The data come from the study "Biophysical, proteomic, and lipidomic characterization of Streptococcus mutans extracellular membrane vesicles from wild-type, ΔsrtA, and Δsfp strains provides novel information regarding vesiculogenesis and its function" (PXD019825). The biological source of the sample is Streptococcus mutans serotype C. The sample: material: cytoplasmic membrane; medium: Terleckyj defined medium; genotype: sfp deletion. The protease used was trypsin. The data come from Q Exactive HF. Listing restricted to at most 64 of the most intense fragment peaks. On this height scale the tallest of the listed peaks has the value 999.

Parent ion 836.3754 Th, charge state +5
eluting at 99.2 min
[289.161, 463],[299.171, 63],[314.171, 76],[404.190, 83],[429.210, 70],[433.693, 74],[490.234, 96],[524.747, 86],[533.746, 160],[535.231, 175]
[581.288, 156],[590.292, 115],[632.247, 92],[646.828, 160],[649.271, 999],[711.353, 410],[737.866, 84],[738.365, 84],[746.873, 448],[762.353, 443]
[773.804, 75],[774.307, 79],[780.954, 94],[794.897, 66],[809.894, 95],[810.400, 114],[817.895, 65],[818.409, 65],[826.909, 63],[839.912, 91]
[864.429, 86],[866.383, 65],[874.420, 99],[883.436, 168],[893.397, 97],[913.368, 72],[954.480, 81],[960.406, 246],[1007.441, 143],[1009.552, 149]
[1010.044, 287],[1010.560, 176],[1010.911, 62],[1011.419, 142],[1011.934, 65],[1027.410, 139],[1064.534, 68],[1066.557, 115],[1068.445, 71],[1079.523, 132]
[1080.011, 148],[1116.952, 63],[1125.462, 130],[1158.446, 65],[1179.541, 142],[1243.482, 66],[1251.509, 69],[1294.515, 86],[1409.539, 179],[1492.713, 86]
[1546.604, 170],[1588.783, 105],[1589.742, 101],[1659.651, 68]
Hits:
1. NDKAANDHLSILEAWSYNDTPYLHDDGDNMINMDNR - highly likely
Calculated monoisotopic mass: 4176.8178 Da | Precursor error: +5.5 ppm | Bond coverage: 23 of 35 | Source protein: Glucosyltransferase-SI (gtfC, P13470) | Neutral mass: 4176.841 Da | Order not fixed by the main ion series: N1-A4, A5-H8, D19-T20, P21-L23, D26-D28, N35-R36
Assigned peaks: 289.16 y(2), 404.19 y(3), 535.23 y(4), 649.27 y(5), 762.35 y(6), 893.40 y(7), 1007.44 y(8), 1294.52 y(11), 1409.54 y(12), 1546.60 y(13), 773.80 y(13)++, 960.41 y(16)++, 1068.45 y(18)++, 1125.46 y(19)++, 429.21 b(4), 866.38 b(8), 433.69 b(8)++, 490.23 b(9)++, 533.75 b(10)++, 590.29 b(11)++, 646.83 b(12)++, 711.35 b(13)++, 746.87 b(14)++, 839.91 b(15)++, 883.44 b(16)++, 632.25 y(5)-NH3, 1116.95 y(19)-NH3++, 524.75 b(10)-H2O++, 581.29 b(11)-H2O++, 737.87 b(14)-H2O++, 738.37 b(14)-NH3++, 874.42 b(16)-H2O++, 314.17 LEA internal, 774.31 y(13)++ isotope